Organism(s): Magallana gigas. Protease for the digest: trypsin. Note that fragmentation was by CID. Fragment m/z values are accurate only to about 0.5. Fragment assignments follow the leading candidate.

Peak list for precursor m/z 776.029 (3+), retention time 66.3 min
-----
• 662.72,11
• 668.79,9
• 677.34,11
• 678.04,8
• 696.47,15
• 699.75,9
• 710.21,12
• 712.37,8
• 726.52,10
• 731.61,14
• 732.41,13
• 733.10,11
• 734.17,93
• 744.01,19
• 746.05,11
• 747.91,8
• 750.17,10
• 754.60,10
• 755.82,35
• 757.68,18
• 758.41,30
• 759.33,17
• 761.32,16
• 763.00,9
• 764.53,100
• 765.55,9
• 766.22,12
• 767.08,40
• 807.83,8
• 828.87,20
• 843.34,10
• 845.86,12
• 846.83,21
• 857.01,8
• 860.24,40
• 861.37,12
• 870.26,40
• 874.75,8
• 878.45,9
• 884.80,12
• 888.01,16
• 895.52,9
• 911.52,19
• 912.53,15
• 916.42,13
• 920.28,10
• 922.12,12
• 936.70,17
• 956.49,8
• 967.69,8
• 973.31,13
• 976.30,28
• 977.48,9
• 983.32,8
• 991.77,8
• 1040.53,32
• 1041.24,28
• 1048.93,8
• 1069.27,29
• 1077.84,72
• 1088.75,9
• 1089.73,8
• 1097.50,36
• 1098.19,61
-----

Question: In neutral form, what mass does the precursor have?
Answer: The m/z less the proton mass (1.00728), all multiplied by 3, is 2325.065 Da.

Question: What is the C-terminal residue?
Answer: Asparagine, symbol N.

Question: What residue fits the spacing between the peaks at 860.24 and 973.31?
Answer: The match is leucine or isoleucine (L/I): gap 113.07, residue mass 113.08.

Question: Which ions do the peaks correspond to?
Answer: 860.24 = y(7), 973.31 = y(8), 1077.84 = y(18)++, 750.17 = b(7), 677.34 = b(12)++, 734.17 = b(13)++, 1040.53 = b(18)++, 1097.50 = b(19)++, 861.37 = y(7) 13C

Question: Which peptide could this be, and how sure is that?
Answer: ATGEEFDFSKIKIPEEEENN
Probability: 99%
Other candidates: none close

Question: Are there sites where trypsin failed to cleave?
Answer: Missed after K10 and K12; count 2.